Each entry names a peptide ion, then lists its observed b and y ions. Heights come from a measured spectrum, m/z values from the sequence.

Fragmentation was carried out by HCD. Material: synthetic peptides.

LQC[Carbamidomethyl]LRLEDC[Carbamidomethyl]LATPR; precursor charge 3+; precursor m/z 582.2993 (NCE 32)
m=175.12 h=11 y1
m=242.15 h=14 b2
m=272.17 h=6 y2
m=373.22 h=5 y3
m=402.18 h=2 b3
m=444.26 h=16 y4
m=515.26 h=2 b4
m=557.34 h=9 y5
m=615.82 h=5 y10²⁺
m=671.37 h=2 b5
m=672.36 h=13 y11²⁺
m=717.37 h=13 y6
m=752.37 h=100 y12²⁺
m=816.40 h=31 y13²⁺
m=832.40 h=6 y7
m=1028.52 h=2 b8
m=1074.52 h=3 y9
m=1188.55 h=2 b9

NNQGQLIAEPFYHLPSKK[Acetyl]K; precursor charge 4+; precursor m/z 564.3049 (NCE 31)
m=147.11 h=7 y1
m=229.09 h=2 b2
m=315.20 h=2 y5²⁺
m=317.22 h=9 y2
m=357.15 h=5 b3
m=414.17 h=2 b4
m=429.58 h=11 y10³⁺
m=521.81 h=10 y8²⁺
m=542.23 h=15 b5
m=595.34 h=6 y9²⁺
m=629.40 h=34 y5
m=643.87 h=100 y10²⁺
m=655.32 h=28 b6
m=708.39 h=6 y11²⁺
m=742.48 h=11 y6
m=743.91 h=54 y12²⁺
m=768.40 h=2 b7
m=800.45 h=12 y13²⁺
m=856.99 h=2 y14²⁺
m=879.54 h=10 y7
m=1042.60 h=4 y8
m=1286.73 h=5 y10

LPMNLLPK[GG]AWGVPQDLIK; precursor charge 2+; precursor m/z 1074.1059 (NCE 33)
m=147.11 h=3 y1
m=211.14 h=5 b2
m=342.18 h=3 b3
m=373.28 h=6 y3
m=456.23 h=53 b4
m=488.31 h=6 y4
m=569.31 h=47 b5
m=682.40 h=21 b6
m=713.42 h=100 y6
m=733.41 h=24 y12²⁺
m=812.49 h=7 y7
m=869.51 h=17 y8
m=1055.59 h=21 y9
m=1092.62 h=5 b9
m=1126.63 h=18 y10
m=1278.70 h=4 b10
m=1368.76 h=3 y11
m=1434.79 h=5 b12
m=1465.82 h=90 y12
m=1578.90 h=13 y13